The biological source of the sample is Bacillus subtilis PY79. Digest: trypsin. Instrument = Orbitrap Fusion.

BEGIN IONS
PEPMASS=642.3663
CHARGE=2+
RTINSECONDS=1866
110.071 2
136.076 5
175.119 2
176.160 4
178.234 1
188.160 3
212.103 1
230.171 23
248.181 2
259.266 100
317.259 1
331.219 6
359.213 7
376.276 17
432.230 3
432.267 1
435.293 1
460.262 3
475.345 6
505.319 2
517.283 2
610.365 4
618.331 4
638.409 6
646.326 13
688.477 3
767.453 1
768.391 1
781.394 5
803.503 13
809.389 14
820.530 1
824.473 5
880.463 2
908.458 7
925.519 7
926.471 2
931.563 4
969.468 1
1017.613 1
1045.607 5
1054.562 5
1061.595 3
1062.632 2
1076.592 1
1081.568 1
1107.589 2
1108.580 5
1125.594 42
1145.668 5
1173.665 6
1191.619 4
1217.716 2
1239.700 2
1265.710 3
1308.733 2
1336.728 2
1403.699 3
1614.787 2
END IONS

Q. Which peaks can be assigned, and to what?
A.
y1 +K[TMT6plex] 376.276
y2 +V 475.345
y3 +Y 638.409
y4 +E 767.453
y5 +G 824.473
y6 +T 925.519
b1 +[TMT6plex]-E 359.213
b2 +T 460.262
b3 +G 517.283
b4 +E 646.326
b5 +Y 809.389
b6 +V 908.458
a1 331.219
a2 432.267
a4 618.331
a5 781.394
a6 880.463
imm. Y 136.076
cleaved tag 230.171

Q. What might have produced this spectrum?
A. [TMT6plex]-ETGEYVK[TMT6plex]
Probability: 99%

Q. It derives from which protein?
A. Uncharacterized phosphatase PhoE (phoE, O07617), residues 38 to 44.

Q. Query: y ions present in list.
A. y1, y2, y3, y4, y5 and y6.